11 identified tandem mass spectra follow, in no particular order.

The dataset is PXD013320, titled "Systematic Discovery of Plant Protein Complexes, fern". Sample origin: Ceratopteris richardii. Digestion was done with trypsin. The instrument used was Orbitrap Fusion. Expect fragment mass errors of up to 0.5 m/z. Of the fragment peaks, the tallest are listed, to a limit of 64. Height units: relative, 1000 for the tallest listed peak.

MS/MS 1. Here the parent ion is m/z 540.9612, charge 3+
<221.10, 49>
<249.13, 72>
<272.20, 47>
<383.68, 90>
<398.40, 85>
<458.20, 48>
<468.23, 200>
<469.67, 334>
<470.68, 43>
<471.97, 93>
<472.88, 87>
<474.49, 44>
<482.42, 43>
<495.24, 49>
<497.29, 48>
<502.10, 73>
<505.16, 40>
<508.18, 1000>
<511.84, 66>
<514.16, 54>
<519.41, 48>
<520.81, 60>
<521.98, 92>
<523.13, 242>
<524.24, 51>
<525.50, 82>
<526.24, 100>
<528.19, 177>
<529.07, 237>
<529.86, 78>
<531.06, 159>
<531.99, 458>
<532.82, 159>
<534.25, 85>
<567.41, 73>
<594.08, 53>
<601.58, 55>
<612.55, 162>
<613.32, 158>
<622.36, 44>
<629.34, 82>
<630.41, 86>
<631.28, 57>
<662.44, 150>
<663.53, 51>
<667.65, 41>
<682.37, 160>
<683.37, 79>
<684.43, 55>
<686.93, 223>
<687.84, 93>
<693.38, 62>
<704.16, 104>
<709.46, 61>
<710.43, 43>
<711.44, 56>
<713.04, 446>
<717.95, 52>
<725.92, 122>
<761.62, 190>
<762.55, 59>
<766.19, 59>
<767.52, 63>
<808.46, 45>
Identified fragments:
497.29,y4
662.44,y12^2
713.04,y13^2 +T
761.62,y14^2 +P
508.18,y14^3
Candidate: VPTVTELALAEHQGR - probable
PTMs: none; Matched intensity: 24%; Bond coverage: 4 of 14; Protein match: NAD(P)H dehydrogenase (quinone) (KP509_23G056500, A0A8T2S0Q5); Taxon: Ceratopteris richardii

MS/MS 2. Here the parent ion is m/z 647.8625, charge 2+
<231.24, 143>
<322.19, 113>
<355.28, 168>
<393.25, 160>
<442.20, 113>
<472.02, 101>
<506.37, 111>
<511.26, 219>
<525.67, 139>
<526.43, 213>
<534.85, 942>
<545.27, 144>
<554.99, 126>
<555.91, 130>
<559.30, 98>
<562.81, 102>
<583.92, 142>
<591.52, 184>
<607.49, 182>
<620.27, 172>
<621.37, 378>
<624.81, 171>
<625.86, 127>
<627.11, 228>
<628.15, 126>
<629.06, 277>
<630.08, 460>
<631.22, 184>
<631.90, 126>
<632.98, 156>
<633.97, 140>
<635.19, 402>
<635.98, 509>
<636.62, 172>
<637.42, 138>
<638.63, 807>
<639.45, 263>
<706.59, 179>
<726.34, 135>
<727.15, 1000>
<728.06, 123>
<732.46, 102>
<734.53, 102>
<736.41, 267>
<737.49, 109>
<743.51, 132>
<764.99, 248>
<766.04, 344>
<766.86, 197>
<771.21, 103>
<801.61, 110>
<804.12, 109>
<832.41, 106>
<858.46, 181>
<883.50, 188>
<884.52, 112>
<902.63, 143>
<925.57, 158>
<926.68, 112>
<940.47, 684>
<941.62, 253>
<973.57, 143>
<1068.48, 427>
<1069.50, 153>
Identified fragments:
322.19,y2 +FR
393.25,y3 +A
506.37,y4 +L
607.49,y5 +T
736.41,y6 +E
883.50,y7 +F
442.20,y7^2
940.47,y8 +G
1068.48,y9 +Q
534.85,y9^2
591.52,y10^2 +I
355.28,b3 +IIQ
559.30,b5 +GF
902.63,b8 +ETL
973.57,b9 +A
638.63,p-18^2
737.49,y6 13C
941.62,y8 13C
1069.50,y9 13C
Candidate: IIQGFETLAFR - confident
PTMs: none; Matched intensity: 37%; Bond coverage: 9 of 10; Protein match: HP domain-containing protein (KP509_23G079800, A0A8T2S3K6); Taxon: Ceratopteris richardii

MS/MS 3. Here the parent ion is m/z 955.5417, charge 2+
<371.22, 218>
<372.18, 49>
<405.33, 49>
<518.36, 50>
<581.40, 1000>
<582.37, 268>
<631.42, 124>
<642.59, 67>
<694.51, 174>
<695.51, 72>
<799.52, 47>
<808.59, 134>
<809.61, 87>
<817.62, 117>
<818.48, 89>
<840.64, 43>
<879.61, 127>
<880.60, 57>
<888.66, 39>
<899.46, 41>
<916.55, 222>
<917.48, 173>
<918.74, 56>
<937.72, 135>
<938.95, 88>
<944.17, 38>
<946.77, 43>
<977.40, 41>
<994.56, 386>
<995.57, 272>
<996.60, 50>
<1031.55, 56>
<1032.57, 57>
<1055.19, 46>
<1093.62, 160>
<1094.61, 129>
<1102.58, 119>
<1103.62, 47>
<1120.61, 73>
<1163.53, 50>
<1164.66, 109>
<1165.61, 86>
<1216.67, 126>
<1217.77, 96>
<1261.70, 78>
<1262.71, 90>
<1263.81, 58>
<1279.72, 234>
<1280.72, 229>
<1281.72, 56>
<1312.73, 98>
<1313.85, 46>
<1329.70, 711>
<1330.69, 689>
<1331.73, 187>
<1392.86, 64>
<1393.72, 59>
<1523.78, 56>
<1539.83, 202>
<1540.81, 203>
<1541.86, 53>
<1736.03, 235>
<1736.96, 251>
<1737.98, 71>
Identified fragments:
371.22,y3 +PVR
581.40,y5 +PI
694.51,y6 +I
808.59,y7 +N
879.61,y8 +A
994.56,y9 +D
1093.62,y10 +V
1164.66,y11 +A
1279.72,y12 +D
1392.86,y13 +I
405.33,b3 +IYQ
518.36,b4 +L
631.42,b5 +I
916.55,b8 +DAV
1031.55,b9 +D
1102.58,b10 +A
1216.67,b11 +N
1329.70,b12 +I
1539.83,b14 +PI
1736.03,b16 +PV
1261.70,y12-18
1262.71,y12-17
799.52,b7-18
899.46,b8-17
1312.73,b12-17
817.62,y15^2 or b7
946.77,p-18^2
372.18,y3 13C
582.37,y5 13C
695.51,y6 13C
809.61,y7 13C
880.60,y8 13C
995.57,y9 13C
1094.61,y10 13C
1103.62,b10 13C
1165.61,y11 13C
1217.77,b11 13C
1263.81,y12-17 13C
1280.72,y12 13C
1313.85,b12-17 13C
1330.69,b12 13C
1393.72,y13 13C
1540.81,b14 13C
1736.96,b16 13C
Candidate: IYQLIDAVDANIPIPVR - confident
PTMs: none; Matched intensity: 84%; Bond coverage: 12 of 16

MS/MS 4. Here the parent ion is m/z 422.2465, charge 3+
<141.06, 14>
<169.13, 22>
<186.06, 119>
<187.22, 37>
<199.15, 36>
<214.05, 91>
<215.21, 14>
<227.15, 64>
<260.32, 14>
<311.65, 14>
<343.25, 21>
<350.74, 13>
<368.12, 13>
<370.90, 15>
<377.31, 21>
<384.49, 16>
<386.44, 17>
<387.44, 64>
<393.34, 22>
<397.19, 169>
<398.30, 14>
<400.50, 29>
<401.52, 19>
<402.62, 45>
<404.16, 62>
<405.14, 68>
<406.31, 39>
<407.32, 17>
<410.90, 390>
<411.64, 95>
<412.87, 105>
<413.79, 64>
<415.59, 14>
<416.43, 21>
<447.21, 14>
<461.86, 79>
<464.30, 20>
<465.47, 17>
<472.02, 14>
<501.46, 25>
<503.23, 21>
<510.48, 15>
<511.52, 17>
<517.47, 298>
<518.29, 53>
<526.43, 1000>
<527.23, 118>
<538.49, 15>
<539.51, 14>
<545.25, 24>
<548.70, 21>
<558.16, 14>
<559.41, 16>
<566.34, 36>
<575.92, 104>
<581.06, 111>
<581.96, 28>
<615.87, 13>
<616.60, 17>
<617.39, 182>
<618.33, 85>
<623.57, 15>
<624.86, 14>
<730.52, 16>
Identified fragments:
397.19,y3 +HIK
199.15,y3^2
461.86,y8^2
526.43,y9^2 +E
575.92,y10^2 +V
214.05,b2 +NV
343.25,b3 +E
503.23,b9^2
517.47,y9-18^2
186.06,a2
398.30,y3 13C
Candidate: NVEVAELLHIK - confident
PTMs: none; Matched intensity: 46%; Bond coverage: 5 of 10; Protein match: Protein disulfide-isomerase (KP509_28G020200, A0A8T2RBT0); Taxon: Ceratopteris richardii

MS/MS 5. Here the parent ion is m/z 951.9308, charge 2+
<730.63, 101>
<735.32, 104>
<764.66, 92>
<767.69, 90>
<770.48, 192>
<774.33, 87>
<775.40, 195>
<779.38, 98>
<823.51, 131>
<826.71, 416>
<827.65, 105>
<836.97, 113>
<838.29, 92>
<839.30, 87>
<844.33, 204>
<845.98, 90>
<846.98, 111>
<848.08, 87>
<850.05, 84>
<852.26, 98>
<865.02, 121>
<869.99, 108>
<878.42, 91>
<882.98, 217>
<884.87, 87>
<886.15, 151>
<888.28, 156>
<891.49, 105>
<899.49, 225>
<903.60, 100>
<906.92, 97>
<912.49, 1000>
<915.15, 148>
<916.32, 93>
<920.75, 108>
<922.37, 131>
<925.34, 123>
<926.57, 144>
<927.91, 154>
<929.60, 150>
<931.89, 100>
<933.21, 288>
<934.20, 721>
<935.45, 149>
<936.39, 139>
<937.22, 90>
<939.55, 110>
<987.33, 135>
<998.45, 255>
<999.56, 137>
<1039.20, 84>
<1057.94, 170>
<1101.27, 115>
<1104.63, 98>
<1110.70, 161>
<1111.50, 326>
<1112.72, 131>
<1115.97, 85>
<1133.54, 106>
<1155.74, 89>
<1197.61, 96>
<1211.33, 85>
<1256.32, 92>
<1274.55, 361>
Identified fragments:
998.45,y8
1111.50,y9 +I
1274.55,y10 +Y
1133.54,b10
774.33,b7-18
775.40,b7-17
999.56,y8 13C
Candidate: SAENNLYIVEGM(ox)EFDR - probable
PTMs: oxidation on M12; Matched intensity: 14%; Bond coverage: 4 of 15; Protein match: RuBisCO large subunit-binding protein subunit beta, chloroplastic (KP509_32G022500, A0A8T2QS04); Taxon: Ceratopteris richardii

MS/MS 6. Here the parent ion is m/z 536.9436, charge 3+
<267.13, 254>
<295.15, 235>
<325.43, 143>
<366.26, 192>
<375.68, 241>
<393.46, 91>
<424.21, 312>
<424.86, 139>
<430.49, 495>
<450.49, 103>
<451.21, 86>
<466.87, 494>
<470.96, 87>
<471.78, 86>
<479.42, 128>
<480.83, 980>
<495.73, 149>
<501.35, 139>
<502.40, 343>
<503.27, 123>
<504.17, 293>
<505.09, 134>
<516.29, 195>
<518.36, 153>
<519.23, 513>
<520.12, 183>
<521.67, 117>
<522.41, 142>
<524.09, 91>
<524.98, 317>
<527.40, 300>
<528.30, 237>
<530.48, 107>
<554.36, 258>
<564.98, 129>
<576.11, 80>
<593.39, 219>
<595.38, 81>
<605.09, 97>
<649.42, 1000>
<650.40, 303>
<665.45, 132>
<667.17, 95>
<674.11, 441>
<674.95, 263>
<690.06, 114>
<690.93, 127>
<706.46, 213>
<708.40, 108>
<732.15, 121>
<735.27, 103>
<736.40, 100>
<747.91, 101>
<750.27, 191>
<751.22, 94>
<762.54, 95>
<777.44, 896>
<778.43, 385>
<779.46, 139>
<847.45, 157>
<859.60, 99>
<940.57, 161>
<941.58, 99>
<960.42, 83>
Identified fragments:
502.40,y4
649.42,y5 +F
325.43,y5^2
762.54,y6 +L
859.60,y7 +P
430.49,y7^2
674.11,y11^2
750.27,b6
375.68,b6^2
847.45,b7 +P
424.21,b7^2
960.42,b8 +L
480.83,b8^2
554.36,b9^2 +F
503.27,y4 13C
650.40,y5 13C
751.22,b6 13C
Candidate: FDKEDDPLFLELK - confident
PTMs: none; Matched intensity: 38%; Bond coverage: 5 of 12; Protein match: trans-cinnamate 4-monooxygenase (KP509_32G042900, A0A8T2QUB8); Taxon: Ceratopteris richardii

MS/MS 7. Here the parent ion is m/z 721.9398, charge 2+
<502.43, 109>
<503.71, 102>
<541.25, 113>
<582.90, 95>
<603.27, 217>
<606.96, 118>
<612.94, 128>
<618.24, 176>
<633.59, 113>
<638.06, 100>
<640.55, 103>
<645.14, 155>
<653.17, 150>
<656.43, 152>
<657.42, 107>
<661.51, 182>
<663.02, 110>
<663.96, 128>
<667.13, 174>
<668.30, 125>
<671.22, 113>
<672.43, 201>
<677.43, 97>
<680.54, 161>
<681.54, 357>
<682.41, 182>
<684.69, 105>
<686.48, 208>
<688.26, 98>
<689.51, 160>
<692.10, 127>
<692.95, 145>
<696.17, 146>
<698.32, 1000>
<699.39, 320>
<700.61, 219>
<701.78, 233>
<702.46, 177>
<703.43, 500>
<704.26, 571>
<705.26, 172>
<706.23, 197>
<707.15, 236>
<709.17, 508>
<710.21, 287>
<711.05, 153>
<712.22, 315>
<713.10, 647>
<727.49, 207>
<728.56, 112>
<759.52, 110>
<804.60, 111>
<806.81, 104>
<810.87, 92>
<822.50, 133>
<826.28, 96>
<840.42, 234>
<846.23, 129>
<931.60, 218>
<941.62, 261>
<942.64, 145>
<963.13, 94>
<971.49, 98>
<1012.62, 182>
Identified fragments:
727.49,y7
941.62,y9 +TI
1012.62,y10 +A
603.27,b6
822.50,y8-18
713.10,p-18^2
728.56,y7 13C
942.64,y9 13C
Candidate: AFVLATIPTIIGAR - probable
PTMs: none; Matched intensity: 15%; Bond coverage: 4 of 13; Protein match: Early nodulin-93-like (KP509_34G025500, A0A8T2QJX1); Taxon: Ceratopteris richardii

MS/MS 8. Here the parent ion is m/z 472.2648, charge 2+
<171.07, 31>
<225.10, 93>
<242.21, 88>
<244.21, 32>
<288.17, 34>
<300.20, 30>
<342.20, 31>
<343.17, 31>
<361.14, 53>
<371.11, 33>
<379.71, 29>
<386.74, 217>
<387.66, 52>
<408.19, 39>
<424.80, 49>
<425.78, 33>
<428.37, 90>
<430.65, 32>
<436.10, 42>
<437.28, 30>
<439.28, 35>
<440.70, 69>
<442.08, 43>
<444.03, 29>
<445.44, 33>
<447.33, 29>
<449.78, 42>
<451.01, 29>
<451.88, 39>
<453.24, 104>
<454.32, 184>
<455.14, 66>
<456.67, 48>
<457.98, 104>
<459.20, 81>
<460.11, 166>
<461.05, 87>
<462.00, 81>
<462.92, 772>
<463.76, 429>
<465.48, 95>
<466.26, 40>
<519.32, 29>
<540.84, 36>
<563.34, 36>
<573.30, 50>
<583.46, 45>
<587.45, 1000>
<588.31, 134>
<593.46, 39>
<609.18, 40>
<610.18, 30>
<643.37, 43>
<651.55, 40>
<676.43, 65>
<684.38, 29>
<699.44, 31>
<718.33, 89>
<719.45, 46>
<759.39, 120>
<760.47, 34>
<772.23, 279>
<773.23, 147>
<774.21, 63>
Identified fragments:
361.14,y3 +GER
460.11,y4 +V
573.30,y5 +L
759.39,y7 +DA
300.20,b3 +LAD
371.11,b4 +A
462.92,p-18^2
760.47,y7 13C
Candidate: LADALVGER - probable
PTMs: none; Matched intensity: 21%; Bond coverage: 5 of 8; Protein match: Uncharacterized protein (KP509_05G091700, A0A8T2V0U2); Taxon: Ceratopteris richardii

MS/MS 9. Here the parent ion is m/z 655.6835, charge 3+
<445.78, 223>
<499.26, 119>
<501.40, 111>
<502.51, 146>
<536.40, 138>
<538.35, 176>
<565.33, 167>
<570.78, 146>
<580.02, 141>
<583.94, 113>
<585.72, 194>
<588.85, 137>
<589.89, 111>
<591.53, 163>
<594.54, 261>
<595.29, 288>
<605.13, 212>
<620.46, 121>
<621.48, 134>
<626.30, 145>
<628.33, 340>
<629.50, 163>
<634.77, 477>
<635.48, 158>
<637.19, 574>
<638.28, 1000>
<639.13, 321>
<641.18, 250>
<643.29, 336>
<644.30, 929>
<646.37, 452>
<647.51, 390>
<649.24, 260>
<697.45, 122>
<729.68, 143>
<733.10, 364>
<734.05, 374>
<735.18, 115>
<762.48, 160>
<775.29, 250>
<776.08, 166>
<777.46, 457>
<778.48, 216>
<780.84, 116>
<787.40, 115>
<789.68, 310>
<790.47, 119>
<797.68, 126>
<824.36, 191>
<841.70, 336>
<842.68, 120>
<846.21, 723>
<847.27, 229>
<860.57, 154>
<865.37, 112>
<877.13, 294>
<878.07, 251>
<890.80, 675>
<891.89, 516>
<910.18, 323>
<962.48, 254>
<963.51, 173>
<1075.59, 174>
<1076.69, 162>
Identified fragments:
501.40,y4
777.46,y6 +EM(ox)
502.51,y8^2 +II
734.05,y12^2
841.70,y14^2 +SQ
499.26,b5
962.48,b9
1075.59,b10 +I
538.35,b10^2
733.10,b13^2 +IEM(ox)
789.68,b14^2 +L
846.21,b15^2 +L
910.18,b16^2 +Q
890.80,y15^2 or y7
778.48,y6 13C
963.51,b9 13C
Candidate: AIVSQYGDQIIEM(ox)LLQK - probable
PTMs: oxidation on M13; Matched intensity: 29%; Bond coverage: 9 of 16; Protein match: Aspartic proteinase (KP509_17G016800, A0A8T2SSF3); Taxon: Ceratopteris richardii

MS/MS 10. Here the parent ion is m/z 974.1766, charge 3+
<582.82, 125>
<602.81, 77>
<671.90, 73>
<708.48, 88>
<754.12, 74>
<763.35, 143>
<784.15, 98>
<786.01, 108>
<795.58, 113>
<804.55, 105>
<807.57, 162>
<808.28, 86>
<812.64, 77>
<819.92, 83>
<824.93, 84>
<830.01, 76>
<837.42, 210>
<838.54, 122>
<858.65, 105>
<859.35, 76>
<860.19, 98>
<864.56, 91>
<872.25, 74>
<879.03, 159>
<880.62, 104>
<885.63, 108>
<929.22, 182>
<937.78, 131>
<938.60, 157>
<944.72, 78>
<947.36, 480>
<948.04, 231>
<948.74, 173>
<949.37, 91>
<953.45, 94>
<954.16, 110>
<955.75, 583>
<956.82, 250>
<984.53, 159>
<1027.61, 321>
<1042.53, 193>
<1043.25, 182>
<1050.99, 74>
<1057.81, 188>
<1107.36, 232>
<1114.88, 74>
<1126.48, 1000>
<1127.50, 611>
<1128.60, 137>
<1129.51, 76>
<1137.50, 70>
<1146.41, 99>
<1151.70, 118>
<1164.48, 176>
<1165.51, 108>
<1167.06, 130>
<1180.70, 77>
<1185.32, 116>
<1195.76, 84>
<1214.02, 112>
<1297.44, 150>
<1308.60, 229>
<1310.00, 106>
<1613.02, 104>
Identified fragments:
837.42,y7
984.53,y8 +F
1308.60,y11 +PLN
947.36,y17^2
1057.81,y19^2 +GY
1107.36,y20^2 +V
708.48,b7
807.57,b8 +V
864.56,b9 +G
1027.61,b10 +Y
1613.02,b16
1042.53,b20^2
1185.32,b23^2 +PTS
1297.44,y24^2 or b25-18^2
838.54,y7 13C
Candidate: LTLPPGEVGYPGGIFNPLNFPTSLEYK - probable
PTMs: none; Matched intensity: 28%; Bond coverage: 8 of 26

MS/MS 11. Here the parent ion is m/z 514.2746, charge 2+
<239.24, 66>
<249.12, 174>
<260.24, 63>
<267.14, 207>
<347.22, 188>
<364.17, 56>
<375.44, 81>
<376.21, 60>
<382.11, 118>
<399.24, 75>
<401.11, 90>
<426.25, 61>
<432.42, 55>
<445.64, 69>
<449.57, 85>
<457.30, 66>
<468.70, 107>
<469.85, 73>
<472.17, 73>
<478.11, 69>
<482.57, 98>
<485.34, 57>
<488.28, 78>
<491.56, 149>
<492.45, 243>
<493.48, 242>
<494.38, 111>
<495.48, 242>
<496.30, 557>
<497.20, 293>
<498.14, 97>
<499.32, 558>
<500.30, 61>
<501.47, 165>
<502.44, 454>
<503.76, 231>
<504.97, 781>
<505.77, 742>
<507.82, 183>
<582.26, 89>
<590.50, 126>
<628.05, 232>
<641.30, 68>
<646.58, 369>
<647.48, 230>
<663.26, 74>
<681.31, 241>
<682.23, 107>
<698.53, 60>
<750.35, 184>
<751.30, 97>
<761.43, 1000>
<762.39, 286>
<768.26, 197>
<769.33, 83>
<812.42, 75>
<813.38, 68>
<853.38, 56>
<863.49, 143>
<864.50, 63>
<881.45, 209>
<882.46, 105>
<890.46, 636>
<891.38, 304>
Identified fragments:
260.24,y2 +LK
347.22,y3 +S
646.58,y6 +SLV
761.43,y7 +D
890.46,y8 +E
445.64,y8^2
267.14,b2 +HE
382.11,b3 +D
582.26,b5 +SL
681.31,b6 +V
768.26,b7 +S
881.45,b8 +L
249.12,b2-18
364.17,b3-18
663.26,b6-18
750.35,b7-18
863.49,b8-18
239.24,a2
504.97,p-18^2
682.23,b6 13C
751.30,b7-18 13C
762.39,y7 13C
769.33,b7 13C
864.50,b8-18 13C
882.46,b8 13C
891.38,y8 13C
Candidate: HEDSLVSLK - confident
PTMs: none; Matched intensity: 48%; Bond coverage: 7 of 8; Protein match: Histidine kinase/HSP90-like ATPase domain-containing protein (KP509_31G021500, A0A8T2QW36); Taxon: Ceratopteris richardii